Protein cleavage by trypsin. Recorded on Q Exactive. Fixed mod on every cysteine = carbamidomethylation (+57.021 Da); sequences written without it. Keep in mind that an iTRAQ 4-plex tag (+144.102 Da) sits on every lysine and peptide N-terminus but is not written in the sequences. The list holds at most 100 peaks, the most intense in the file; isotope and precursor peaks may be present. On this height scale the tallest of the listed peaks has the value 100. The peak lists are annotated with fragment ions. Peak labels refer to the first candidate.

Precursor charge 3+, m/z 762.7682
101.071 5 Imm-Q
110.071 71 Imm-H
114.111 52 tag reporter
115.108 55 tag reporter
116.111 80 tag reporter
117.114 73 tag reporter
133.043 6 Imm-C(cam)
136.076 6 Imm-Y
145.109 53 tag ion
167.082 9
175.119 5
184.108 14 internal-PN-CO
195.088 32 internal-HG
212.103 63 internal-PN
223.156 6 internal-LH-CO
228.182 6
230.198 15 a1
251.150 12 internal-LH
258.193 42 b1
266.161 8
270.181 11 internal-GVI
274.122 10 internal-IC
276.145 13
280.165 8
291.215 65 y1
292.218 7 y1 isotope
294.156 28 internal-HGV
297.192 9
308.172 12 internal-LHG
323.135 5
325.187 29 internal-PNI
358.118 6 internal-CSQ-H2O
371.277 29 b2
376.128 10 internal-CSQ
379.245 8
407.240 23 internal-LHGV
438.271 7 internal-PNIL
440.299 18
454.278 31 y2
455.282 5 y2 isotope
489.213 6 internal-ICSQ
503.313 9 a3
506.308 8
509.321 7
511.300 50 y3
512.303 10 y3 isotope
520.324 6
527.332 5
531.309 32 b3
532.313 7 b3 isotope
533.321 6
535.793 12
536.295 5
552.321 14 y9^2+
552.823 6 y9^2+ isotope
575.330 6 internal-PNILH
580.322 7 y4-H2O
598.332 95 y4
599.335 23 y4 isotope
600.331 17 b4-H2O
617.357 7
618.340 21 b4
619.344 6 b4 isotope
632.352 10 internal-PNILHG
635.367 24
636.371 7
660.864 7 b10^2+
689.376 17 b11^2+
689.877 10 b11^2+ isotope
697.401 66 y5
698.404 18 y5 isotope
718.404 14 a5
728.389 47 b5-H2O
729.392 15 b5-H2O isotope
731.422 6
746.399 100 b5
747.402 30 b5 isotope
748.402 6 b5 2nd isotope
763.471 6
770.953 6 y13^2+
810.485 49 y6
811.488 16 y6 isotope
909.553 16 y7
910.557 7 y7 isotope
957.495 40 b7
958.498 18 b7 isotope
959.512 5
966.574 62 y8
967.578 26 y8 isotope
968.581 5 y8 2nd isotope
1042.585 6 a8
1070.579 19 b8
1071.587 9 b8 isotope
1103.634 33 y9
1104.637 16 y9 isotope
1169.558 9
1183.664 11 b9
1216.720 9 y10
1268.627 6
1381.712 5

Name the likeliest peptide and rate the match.
1. IICSQPNILHGVIVSGYK | almost certain

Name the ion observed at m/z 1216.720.
m/z 1216.720 is y10: the last 10 residues (LHGVIVSGYK), charge 1+.

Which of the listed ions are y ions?
y1, y2, y3, y4, y5, y6, y7, y8, y9, y10 and y13.

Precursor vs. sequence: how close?
The expected m/z is 762.7676, making the error +0.8 ppm.